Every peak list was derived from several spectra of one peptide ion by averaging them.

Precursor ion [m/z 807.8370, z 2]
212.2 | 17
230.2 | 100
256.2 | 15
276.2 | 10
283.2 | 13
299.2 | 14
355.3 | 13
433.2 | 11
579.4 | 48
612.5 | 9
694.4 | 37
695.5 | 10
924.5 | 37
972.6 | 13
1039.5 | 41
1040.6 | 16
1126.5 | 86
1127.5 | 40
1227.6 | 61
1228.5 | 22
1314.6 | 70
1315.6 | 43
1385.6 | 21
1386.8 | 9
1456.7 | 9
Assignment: SAAASTSDDDDFAWR - 0.99
Molecular formula: C67H95N19O28; Calculated monoisotopic mass: 1613.6594 Da; Bonds covered: 9 of 14
Fragment annotation: {"212.2": "b3-H2O", "230.2": "b3", "283.2": "b4-H2O", "579.4": "y4", "694.4": "y5", "695.5": "y5 isotope", "924.5": "y7", "1039.5": "y8", "1040.6": "y8 isotope", "1126.5": "y9", "1127.5": "y9 isotope", "1227.6": "y10", "1228.5": "y10 isotope", "1314.6": "y11", "1315.6": "y11 isotope", "1385.6": "y12", "1386.8": "y12 isotope", "1456.7": "y13"}

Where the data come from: The sample was sourced from Zea mays. Fragmentation method: HCD. MS2 resolution: low (0.5 m/z tolerance).